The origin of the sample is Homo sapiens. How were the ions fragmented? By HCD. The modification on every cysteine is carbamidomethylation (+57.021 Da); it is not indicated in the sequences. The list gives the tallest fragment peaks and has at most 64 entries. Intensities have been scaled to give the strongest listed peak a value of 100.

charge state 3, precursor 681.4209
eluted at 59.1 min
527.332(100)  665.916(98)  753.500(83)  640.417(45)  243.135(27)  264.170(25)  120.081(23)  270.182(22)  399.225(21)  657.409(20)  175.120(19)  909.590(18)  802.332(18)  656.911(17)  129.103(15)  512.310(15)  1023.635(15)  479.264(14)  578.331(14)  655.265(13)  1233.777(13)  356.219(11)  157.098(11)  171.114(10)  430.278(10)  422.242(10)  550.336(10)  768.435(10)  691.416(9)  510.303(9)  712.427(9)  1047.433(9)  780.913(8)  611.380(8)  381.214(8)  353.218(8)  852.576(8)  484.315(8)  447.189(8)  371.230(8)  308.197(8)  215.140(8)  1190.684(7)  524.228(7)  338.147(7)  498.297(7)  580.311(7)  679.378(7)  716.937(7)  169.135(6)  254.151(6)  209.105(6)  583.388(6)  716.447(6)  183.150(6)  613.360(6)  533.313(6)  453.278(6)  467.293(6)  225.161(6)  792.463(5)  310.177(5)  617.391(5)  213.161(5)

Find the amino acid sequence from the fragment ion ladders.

At charge 3+, a precursor m/z of 681.4209 gives a neutral mass of 2041.241 Da.

Take water plus a proton (19.018) as the start and read the y series from the C-terminus:
y1 175.120: +156.102 = R
y(n) 430.278: +255.158 = a gap that may be R + V (this step gives no order)
y(n) 527.332: +97.054 = P
y(n) 640.417: +113.085 = L/I
y(n) 753.500: +113.083 = L/I
y(n) 852.576: +99.076 = V
y(n) 909.590: +57.014 = G
y(n) 1023.635: +114.045 = N
y(n) 1233.777: +210.142 = a gap that may be L/I + P (this step gives no order)
From: last y ion; to: whole peptide (MH+); difference: 808.47 = a gap (residues unknown)

b-ion ladder, read starting at the N-terminus, from a single proton (1.007):
b(n) 157.098: +156.091 = a gap that may be R, or G + V (this step gives no order)
b(n) 270.182: +113.084 = L/I
b(n) 399.225: +129.043 = E
b(n) 512.310: +113.085 = L/I
b(n) 611.380: +99.070 = V
b(n) 712.427: +101.047 = T
b(n) 1190.684: +478.257 = a gap (residues unknown)

The complement of y 1233.777 lies 97.05 from b 712.427: P

Combined: [156.091 Da]LELVTP[210.142 Da]NGVLLP[255.158 Da]R. These steps give only the mass of each gap. L stands for leucine or isoleucine, which have the same mass.

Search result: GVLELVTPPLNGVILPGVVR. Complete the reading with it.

GV weighs 156.090, for the gap of 156.091.
PL weighs 210.137, for the gap of 210.142.
GVV weighs 255.158, for the gap of 255.158.
Calculated mass 2041.230 Da; observed 2041.241 Da.

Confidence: confident, 99%
Fragment ions: 129.103 a2, 157.098 b2, 175.120 y1, 213.161 internal-VL, 215.140 internal-LE-CO, 243.135 internal-LE, 254.151 internal-PGV, 264.170 y5^2+, 270.182 b3, 308.197 internal-PPL, 353.218 internal-PGVV, 356.219 internal-LEL, 371.230 a4, 381.214 b4-H2O, 399.225 b4, 422.242 internal-PPLN, 430.278 y4, 479.264 internal-PPLNG, 484.315 a5, 510.303 y5-NH3, 512.310 b5, 527.332 y5, 578.331 internal-PPLNGV, 583.388 a6, 611.380 b6, 617.391 y12^2+, 640.417 y6, 657.409 y13-NH3^2+, 665.916 y13^2+, 712.427 b7, 716.447 y14^2+, 753.500 y7, 852.576 y8, 909.590 y9, 1023.635 y10, 1190.684 b12, 1233.777 y12